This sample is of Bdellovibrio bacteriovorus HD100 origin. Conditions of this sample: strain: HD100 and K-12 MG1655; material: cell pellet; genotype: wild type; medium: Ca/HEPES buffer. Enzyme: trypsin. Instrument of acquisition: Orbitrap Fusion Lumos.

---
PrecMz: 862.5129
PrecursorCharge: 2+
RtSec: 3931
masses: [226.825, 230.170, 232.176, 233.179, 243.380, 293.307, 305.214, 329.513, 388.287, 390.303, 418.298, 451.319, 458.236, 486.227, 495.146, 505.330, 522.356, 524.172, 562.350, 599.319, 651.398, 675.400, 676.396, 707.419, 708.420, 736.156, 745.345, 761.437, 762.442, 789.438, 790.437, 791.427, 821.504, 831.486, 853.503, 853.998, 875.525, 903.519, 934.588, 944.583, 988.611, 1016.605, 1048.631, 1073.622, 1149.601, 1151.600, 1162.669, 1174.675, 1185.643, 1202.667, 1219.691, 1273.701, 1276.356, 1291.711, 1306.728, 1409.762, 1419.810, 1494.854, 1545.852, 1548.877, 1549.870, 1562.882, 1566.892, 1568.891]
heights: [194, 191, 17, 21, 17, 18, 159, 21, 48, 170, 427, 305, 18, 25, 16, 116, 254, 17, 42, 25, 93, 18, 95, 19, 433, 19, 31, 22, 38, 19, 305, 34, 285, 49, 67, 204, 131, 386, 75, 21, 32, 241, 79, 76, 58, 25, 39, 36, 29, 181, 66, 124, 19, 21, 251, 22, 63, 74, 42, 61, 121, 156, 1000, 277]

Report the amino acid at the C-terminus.
K, that is, lysine.

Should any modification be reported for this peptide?
Yes. Mods: a TMTpro tag on the N-terminus and a TMTpro tag on K11.

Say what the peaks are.
451.319 y1 +K(tmtpro)
522.356 y2 +A
651.398 y3 +E
708.420 y4 +G
821.504 y5 +L
934.588 y6 +I
1048.631 y7 +N
1162.669 y8 +N
1219.691 y9 +G
1306.728 y10 +S
418.298 b1 +(tmtpro)-I
505.330 b2 +S
562.350 b3 +G
676.396 b4 +N
790.437 b5 +N
903.519 b6 +I
1016.605 b7 +L
1073.622 b8 +G
1202.667 b9 +E
1273.701 b10 +A
1185.643 b9-NH3
390.303 a1
762.442 a5
875.525 a6
988.611 a7
1174.675 a9
853.503 p-H2O²⁺
853.998 p-NH3²⁺
305.214 intact tag

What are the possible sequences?
(tmtpro)-ISGNNILGEAK(tmtpro) (confidence 99%)